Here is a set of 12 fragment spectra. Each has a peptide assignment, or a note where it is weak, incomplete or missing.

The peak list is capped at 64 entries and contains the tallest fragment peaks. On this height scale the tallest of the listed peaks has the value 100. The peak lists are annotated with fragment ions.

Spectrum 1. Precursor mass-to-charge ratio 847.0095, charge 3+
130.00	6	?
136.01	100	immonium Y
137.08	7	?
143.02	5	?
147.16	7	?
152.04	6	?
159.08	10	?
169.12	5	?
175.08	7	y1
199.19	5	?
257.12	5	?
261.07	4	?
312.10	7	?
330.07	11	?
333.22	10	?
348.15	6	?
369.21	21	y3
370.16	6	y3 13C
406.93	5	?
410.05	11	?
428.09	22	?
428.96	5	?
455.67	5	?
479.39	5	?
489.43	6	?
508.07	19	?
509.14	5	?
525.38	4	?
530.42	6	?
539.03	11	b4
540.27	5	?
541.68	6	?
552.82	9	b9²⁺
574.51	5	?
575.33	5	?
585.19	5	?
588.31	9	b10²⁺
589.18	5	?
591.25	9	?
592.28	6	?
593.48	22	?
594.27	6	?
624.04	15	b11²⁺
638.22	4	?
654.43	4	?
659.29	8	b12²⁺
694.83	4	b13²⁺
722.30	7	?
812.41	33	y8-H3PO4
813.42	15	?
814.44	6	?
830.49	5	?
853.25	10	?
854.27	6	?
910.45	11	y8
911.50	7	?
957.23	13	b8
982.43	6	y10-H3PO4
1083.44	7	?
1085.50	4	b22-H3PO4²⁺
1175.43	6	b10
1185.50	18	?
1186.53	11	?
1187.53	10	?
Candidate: S[+79.9663]HSFDMGDFAAAAAAVPGGYS[+79.9663]PPR
Confidence: 0.80
Lower-ranked matches: SHS[+79.9663]FDMGDFAAAAAAVPGGYS[+79.9663]PPR (confidence 0.15)
Positional isomers that this scan does not fully resolve.

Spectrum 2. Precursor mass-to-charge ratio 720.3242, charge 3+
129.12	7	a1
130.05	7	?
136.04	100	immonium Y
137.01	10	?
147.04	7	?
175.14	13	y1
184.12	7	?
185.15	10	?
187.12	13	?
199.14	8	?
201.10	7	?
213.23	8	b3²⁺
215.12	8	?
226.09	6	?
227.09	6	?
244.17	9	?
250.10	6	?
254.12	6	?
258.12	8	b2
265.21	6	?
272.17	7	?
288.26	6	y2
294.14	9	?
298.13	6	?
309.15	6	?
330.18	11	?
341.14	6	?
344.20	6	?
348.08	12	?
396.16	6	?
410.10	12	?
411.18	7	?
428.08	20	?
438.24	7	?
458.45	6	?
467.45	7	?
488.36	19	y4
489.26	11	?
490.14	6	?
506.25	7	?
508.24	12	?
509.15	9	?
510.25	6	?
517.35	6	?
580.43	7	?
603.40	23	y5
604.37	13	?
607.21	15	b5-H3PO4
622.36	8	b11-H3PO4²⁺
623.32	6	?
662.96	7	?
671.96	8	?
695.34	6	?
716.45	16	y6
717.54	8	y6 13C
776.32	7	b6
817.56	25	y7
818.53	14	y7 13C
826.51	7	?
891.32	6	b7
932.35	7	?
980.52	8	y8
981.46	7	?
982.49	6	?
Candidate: RTS[+79.9663]S[+79.9663]IADEGTYTLDSILR isolated at M+1
Confidence: 0.75
Lower-ranked matches: RT[+79.9663]SS[+79.9663]IADEGTYTLDSILR isolated at M+1 (confidence 0.10); RT[+79.9663]S[+79.9663]SIADEGTYTLDSILR isolated at M+1 (confidence 0.10)
Positional isomers that this scan does not fully resolve.

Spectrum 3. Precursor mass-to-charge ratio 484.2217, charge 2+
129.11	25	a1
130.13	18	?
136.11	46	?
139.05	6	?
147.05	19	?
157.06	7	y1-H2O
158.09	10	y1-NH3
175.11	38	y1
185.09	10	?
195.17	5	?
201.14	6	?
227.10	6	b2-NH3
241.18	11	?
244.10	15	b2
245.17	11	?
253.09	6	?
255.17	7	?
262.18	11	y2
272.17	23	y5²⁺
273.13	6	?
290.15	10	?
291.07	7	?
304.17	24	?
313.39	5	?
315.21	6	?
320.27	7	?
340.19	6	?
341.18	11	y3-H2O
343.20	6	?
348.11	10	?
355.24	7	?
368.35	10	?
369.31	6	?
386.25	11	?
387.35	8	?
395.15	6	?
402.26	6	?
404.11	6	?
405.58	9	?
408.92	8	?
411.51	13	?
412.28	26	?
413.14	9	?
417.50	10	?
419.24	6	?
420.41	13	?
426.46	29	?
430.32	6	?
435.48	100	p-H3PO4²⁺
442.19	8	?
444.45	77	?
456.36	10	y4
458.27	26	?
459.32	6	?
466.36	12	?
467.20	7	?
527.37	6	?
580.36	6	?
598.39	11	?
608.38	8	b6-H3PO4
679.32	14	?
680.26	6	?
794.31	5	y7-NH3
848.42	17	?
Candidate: RST[+79.9663]SPPSR
Confidence: 0.65
Lower-ranked matches: RSTS[+79.9663]PPSR (confidence 0.25)
Positional isomers that this scan does not fully resolve.

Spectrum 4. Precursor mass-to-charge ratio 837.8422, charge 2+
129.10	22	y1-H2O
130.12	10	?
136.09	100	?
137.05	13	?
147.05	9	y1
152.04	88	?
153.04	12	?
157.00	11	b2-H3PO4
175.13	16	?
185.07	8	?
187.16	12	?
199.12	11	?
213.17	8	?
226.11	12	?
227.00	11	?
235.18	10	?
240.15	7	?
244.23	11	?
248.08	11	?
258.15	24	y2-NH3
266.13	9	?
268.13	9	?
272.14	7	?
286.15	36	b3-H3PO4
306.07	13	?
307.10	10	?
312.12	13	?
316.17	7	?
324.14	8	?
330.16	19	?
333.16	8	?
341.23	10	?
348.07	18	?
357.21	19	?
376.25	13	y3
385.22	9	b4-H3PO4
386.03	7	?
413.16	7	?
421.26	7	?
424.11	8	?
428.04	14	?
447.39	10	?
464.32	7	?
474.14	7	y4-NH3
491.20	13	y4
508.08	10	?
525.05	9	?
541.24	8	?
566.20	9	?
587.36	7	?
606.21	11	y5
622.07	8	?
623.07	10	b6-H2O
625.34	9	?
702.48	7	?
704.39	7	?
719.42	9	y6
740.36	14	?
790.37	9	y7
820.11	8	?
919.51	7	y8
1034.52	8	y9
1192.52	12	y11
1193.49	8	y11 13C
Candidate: SS[+79.9663]EVGTDEALDDTQK
Confidence: 0.45
Lower-ranked matches: S[+79.9663]SEVGTDEALDDTQK (confidence 0.30); SSEVGT[+79.9663]DEALDDTQK (confidence 0.25)
Positional isomers that this scan does not fully resolve.

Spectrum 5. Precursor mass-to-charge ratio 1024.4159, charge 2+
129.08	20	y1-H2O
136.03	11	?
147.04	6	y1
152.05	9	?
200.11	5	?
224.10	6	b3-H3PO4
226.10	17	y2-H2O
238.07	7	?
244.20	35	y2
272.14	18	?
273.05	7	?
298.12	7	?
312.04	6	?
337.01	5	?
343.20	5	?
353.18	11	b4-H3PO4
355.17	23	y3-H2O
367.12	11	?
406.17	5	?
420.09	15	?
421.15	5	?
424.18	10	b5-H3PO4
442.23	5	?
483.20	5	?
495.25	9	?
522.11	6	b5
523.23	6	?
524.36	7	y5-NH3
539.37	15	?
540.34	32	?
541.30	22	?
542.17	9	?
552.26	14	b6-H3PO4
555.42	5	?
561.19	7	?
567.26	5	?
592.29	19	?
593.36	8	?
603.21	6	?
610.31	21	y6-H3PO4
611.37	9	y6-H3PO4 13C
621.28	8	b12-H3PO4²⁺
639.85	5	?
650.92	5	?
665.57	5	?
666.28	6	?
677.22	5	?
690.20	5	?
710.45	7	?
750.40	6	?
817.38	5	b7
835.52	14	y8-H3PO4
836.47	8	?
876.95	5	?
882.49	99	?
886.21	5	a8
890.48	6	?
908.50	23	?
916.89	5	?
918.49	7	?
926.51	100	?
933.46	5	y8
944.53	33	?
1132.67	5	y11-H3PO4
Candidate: S[+79.9663]PGEAKS[+79.9663]PAEPKS[+79.9663]PAEPK isolated at M+1
Confidence: 0.99
Calculated monoisotopic mass: 2045.8149 Da

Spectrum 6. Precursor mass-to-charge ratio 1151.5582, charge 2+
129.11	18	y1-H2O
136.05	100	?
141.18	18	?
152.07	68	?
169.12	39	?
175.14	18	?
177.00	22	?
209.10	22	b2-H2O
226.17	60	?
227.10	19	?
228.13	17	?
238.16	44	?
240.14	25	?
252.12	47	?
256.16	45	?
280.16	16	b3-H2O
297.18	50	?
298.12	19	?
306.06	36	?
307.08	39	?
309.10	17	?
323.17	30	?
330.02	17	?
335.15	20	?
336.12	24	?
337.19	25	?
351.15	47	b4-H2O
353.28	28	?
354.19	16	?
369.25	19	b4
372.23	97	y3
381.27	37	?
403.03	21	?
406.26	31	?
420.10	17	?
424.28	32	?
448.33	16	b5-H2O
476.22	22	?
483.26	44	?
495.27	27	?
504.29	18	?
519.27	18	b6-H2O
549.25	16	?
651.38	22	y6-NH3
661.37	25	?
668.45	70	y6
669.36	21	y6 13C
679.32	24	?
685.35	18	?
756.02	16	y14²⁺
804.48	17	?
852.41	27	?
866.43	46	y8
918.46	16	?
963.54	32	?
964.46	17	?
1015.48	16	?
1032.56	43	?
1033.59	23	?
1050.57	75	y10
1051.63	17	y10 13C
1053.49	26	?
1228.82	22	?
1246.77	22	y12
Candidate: EPAAPASPAPS[+79.9663]PVPSPTPAQPQK
Confidence: 0.55
Lower-ranked matches: EPAAPAS[+79.9663]PAPSPVPSPTPAQPQK (confidence 0.30); EPAAPASPAPSPVPS[+79.9663]PTPAQPQK (confidence 0.05)
Positional isomers that this scan does not fully resolve.

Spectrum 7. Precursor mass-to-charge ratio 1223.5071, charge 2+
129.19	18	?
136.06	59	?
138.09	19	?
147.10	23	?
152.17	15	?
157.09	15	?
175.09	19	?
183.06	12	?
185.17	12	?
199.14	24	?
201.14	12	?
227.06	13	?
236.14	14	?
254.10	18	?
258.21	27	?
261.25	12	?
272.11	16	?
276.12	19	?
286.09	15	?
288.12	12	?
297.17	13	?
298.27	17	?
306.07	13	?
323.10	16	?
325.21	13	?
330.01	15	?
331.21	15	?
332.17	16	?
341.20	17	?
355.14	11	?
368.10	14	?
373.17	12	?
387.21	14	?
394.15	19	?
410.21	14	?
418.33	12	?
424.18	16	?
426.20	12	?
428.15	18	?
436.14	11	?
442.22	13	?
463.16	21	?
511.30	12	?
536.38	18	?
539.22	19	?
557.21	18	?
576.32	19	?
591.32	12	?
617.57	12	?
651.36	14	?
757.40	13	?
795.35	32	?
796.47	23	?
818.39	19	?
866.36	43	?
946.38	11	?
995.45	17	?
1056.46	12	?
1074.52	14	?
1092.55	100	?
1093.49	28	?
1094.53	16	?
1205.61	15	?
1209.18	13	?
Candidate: not identified

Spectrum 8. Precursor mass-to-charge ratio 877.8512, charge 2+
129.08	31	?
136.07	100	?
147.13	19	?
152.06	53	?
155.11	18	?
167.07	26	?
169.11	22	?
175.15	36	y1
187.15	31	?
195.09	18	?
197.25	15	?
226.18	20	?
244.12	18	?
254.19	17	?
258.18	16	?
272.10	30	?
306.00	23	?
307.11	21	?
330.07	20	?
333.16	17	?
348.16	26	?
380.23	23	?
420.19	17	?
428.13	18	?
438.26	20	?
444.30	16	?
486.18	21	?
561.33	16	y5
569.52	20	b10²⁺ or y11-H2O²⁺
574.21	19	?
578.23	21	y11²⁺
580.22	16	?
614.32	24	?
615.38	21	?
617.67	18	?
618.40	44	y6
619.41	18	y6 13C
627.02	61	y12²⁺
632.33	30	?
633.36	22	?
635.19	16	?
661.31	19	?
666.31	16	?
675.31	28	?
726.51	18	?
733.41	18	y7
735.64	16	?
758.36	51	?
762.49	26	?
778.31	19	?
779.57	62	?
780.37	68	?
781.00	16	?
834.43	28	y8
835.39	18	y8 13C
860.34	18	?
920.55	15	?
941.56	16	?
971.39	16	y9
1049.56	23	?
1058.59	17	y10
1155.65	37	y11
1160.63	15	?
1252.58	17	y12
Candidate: AS[+79.9663]PS[+79.9663]PPSHTDGAMLAR
Confidence: 0.99
Calculated monoisotopic mass: 1753.6896 Da; Precursor mass error: -1.0 ppm

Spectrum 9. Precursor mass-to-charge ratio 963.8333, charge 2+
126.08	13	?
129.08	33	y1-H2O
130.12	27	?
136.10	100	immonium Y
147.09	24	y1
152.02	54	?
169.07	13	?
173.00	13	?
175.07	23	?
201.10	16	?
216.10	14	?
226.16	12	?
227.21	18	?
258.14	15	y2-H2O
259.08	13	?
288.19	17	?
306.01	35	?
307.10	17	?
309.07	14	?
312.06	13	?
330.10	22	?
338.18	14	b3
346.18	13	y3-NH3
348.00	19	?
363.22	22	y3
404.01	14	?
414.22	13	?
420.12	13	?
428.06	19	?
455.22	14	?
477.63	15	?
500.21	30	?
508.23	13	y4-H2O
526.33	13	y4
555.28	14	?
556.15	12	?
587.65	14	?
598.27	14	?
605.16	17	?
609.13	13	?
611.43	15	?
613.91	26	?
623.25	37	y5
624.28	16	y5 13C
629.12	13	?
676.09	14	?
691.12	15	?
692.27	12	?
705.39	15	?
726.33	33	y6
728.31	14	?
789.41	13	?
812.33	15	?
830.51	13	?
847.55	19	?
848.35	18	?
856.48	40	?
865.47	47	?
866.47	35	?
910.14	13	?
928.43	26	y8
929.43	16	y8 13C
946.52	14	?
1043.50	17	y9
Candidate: GS[+79.9663]LDSDNDDSDCPYSEK
Confidence: 0.55
Lower-ranked matches: GSLDS[+79.9663]DNDDSDCPYSEK (confidence 0.40)
Positional isomers that this scan does not fully resolve.

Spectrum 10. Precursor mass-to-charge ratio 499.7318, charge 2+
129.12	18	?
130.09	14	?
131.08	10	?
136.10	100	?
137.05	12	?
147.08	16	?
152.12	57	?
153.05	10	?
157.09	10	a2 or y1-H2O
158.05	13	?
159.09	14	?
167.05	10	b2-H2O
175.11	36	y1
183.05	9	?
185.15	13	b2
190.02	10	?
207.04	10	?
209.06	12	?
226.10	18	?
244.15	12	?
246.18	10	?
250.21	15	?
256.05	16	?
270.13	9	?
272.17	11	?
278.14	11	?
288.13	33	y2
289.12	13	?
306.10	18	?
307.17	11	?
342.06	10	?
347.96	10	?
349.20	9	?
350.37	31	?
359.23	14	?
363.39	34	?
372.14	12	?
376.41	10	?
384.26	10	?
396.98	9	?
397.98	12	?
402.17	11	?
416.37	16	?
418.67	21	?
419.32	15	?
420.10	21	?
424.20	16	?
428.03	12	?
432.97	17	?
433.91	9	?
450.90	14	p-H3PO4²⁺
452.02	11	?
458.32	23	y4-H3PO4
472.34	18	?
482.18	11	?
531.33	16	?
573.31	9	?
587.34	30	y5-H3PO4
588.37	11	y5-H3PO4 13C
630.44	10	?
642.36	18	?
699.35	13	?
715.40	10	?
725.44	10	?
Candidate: IAEETS[+79.9663]IR
Confidence: 0.55
Lower-ranked matches: IAEET[+79.9663]SIR (confidence 0.45)
Positional isomers that this scan does not fully resolve.

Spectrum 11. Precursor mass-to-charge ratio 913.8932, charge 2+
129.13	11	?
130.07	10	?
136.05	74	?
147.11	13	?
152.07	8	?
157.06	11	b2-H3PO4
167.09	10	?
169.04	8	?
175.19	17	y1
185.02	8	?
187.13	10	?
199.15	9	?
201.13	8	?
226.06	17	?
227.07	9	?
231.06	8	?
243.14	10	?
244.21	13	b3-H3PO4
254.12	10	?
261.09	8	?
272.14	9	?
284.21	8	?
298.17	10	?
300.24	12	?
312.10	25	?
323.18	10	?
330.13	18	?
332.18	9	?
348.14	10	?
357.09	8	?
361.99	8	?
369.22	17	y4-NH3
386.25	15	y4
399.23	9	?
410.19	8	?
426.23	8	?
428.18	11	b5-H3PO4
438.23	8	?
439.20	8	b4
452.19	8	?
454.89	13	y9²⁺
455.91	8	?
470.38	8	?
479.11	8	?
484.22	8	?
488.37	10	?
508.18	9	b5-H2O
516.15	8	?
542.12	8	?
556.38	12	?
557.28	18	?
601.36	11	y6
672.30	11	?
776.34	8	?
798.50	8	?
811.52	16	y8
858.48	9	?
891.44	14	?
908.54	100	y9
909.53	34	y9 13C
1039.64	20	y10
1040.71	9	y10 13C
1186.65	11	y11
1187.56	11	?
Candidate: SS[+79.9663]SPSDFMPPLSQGPGR
Confidence: 0.35
Lower-ranked matches: SSS[+79.9663]PSDFMPPLSQGPGR (confidence 0.35); S[+79.9663]SSPSDFMPPLSQGPGR (confidence 0.25); SSSPS[+79.9663]DFMPPLSQGPGR (confidence 0.05)
Positional isomers that this scan does not fully resolve.

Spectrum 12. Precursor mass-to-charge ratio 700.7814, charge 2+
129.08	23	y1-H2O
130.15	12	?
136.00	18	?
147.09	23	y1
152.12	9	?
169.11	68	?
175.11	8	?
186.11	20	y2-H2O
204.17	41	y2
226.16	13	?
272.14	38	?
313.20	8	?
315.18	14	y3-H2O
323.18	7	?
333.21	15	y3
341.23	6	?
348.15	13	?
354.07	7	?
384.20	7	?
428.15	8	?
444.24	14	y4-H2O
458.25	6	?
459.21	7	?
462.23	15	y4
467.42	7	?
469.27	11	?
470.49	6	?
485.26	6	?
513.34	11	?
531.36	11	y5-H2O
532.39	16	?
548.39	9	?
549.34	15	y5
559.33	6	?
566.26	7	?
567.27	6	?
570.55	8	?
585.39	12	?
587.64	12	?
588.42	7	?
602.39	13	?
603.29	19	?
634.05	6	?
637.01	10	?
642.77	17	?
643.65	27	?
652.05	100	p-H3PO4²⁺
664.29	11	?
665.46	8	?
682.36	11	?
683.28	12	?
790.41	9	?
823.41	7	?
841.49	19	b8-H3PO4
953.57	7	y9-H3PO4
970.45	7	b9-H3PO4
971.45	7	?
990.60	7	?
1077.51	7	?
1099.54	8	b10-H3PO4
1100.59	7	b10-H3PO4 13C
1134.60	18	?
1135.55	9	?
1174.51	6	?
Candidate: CFVPS[+79.9663]HTSEEGK
Confidence: 0.75
Lower-ranked matches: CFVPSHT[+79.9663]SEEGK (confidence 0.20)
Positional isomers that this scan does not fully resolve.

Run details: The sample was taken from Mus musculus. Instrument | Orbitrap Fusion Lumos. MS2 resolution: low (0.5 m/z tolerance).